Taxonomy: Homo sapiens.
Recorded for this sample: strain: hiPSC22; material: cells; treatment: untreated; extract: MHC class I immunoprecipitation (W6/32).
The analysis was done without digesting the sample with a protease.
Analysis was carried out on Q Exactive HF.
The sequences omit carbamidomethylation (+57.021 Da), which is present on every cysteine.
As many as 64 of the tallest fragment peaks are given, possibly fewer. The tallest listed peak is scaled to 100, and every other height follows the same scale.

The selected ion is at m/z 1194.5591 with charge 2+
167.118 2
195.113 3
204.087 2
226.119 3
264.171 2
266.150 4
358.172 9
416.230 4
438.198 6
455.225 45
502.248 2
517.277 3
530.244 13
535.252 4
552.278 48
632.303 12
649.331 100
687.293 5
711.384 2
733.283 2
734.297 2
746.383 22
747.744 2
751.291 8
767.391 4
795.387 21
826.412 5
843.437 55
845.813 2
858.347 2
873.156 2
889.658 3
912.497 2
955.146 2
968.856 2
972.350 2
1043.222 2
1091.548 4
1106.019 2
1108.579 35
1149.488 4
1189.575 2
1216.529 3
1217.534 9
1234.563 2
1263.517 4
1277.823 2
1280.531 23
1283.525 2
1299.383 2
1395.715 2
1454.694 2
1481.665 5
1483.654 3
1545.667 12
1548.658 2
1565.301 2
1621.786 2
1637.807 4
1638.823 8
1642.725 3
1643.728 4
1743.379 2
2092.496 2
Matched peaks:
y3: 358.172
y4: 455.225
y5: 552.278
y6: 649.331
y7: 746.383
y8: 843.437
y11: 1108.579
y16: 1637.807
b8: 751.291
b12: 1149.488
b13: 1280.531
b16: 1545.667
b17: 1642.725
y4-NH3: 438.198
y5-NH3: 535.252
y6-NH3: 632.303
y8-NH3: 826.412
y11-NH3: 1091.548
b8-CH4SO: 687.293
b8-H2O: 733.283
b13-CH4SO: 1216.529
b16-CH4SO: 1481.665
int(PP-CO): 167.118
int(PP): 195.113
int(PQ): 226.119
int(PPA): 266.150
int(PPPPQ): 517.277
int(PPFGM): 530.244
y16+i: 1638.823
b17+i: 1643.728
Interpretation: MGMGVAGM[Oxidation]PPFGMPPAPPPPPPQN
Certainty: 65%
Other possibilities: MGM[Oxidation]GVAGMPPFGMPPAPPPPPPQN, 20%
Same sequence; the site is what is uncertain.
Measured neutral mass: 2387.104 Da